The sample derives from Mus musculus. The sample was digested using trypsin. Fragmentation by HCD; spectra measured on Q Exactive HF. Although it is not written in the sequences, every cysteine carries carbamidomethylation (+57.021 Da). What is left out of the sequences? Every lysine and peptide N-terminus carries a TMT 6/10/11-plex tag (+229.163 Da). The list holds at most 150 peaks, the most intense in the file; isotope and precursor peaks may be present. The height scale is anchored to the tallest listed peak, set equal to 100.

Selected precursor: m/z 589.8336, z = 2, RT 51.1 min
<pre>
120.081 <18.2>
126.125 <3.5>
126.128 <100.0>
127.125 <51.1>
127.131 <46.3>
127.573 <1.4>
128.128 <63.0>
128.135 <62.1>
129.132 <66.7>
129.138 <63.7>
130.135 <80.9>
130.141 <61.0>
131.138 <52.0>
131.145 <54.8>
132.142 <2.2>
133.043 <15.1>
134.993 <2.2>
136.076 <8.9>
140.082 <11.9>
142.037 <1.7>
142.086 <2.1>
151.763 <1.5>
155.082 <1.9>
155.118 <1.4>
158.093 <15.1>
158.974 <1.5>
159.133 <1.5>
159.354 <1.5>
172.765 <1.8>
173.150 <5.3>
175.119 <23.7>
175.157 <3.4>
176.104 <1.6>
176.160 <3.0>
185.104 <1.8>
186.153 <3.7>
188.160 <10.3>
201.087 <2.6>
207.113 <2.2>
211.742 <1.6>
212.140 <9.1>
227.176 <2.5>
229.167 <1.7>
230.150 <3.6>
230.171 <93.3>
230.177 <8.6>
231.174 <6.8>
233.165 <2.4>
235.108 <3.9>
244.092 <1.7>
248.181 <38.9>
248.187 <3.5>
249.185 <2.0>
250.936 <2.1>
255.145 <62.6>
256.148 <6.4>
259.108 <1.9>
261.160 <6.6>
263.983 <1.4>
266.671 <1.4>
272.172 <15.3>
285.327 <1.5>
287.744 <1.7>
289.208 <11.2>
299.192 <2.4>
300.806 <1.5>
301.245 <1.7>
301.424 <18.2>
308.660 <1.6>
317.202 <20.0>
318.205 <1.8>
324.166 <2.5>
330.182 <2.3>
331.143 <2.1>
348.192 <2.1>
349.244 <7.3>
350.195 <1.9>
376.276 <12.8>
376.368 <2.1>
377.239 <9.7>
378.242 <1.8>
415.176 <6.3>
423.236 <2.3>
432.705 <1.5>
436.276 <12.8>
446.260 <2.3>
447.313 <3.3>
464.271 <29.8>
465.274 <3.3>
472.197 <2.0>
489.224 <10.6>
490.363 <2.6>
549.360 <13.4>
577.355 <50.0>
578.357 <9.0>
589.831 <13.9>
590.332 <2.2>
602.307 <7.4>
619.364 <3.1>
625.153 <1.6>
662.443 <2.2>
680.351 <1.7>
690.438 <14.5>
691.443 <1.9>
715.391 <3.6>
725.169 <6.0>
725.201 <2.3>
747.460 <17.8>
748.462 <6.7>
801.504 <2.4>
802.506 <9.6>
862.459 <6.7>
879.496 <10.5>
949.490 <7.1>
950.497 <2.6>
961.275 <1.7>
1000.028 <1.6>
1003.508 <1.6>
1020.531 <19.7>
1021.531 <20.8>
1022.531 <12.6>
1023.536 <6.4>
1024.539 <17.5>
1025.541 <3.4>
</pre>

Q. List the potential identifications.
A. SFLLGCPR - 99%

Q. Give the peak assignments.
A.
175.119 → y1
272.172 → y2
489.224 → y4
602.307 → y5
715.391 → y6
862.459 → y7
317.202 → b1
464.271 → b2
577.355 → b3
690.438 → b4
747.460 → b5
158.093 → y1-NH3
255.145 → y2-NH3
415.176 → y3-NH3
472.197 → y4-NH3
446.260 → b2-H2O
289.208 → a1
436.276 → a2
549.360 → a3
662.443 → a4
589.831 → parent++
227.176 → int LL
233.165 → int FL-CO
261.160 → int FL
331.143 → int LGC
120.081 → imm F
133.043 → imm C(cam)
230.171 → intact tag
126.125 → reporter ion
126.128 → reporter ion
127.125 → reporter ion
127.131 → reporter ion
128.128 → reporter ion
128.135 → reporter ion
129.132 → reporter ion
129.138 → reporter ion
130.135 → reporter ion
130.141 → reporter ion
131.138 → reporter ion
131.145 → reporter ion
132.142 → reporter ion isotope
231.174 → intact tag isotope
256.148 → y2-NH3 isotope
318.205 → b1 isotope
465.274 → b2 isotope
578.357 → b3 isotope
590.332 → parent++ isotope
691.443 → b4 isotope
748.462 → b5 isotope

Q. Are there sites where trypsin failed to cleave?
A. No site was missed.